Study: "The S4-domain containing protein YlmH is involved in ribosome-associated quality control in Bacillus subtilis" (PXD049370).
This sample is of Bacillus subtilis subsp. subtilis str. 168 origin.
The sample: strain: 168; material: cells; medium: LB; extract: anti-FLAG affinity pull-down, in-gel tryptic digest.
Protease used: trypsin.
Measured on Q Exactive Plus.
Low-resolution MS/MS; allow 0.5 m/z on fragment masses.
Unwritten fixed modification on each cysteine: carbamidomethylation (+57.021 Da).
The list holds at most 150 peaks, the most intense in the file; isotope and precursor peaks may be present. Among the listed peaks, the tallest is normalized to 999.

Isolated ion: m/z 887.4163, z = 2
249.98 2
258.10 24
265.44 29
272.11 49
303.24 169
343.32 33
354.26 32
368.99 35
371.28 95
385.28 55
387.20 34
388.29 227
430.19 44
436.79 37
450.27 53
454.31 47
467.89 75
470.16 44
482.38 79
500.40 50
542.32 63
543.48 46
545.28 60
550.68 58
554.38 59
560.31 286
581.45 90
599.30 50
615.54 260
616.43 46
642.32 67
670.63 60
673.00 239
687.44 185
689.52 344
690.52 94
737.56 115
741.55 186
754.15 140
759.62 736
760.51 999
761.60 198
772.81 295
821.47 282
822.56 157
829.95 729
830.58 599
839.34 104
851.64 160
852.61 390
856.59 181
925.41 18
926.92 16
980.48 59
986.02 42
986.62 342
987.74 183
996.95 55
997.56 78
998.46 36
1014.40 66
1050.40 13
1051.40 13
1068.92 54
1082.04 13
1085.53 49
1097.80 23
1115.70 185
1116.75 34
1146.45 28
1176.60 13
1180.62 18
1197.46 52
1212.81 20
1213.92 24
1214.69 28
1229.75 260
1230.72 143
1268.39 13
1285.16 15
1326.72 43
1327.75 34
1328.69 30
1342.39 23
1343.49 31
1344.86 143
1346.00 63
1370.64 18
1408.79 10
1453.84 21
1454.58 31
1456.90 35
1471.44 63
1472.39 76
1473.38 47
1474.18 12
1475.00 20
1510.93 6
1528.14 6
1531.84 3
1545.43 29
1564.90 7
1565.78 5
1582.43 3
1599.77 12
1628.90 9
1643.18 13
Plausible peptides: {"DNAEDNEIIAEQEKR": "99%"}
Mods: none | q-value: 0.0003 | Measured neutral mass: 1772.818 Da | Residues whose order the peaks leave open: N2-A3, Q12-E13
Fragment annotation: 303.24 -> y2+, 560.31 -> y4+, 689.52 -> y5+, 760.51 -> y6+, 986.62 -> y8+, 1115.70 -> y9+, 1229.75 -> y10+, 615.54 -> y10++, 1344.86 -> y11+, 673.00 -> y11++, 737.56 -> y12++, 829.95 -> y14++, 430.19 -> b4+, 545.28 -> b5+, 1014.40 -> b9+, 1085.53 -> b10+, 1214.69 -> b11+, 1599.77 -> b14+, 542.32 -> y4-H2O+, 856.59 -> y7-NH3+, 1326.72 -> y11-H2O+, 642.32 -> b6-NH3+, 997.56 -> b9-NH3+, 1453.84 -> b13-H2O+, 690.52 -> y5+ isotope, 761.60 -> y6+ isotope, 987.74 -> y8+ isotope, 998.46 -> b9-NH3+ isotope, 1116.75 -> y9+ isotope, 1230.72 -> y10+ isotope, 1346.00 -> y11+ isotope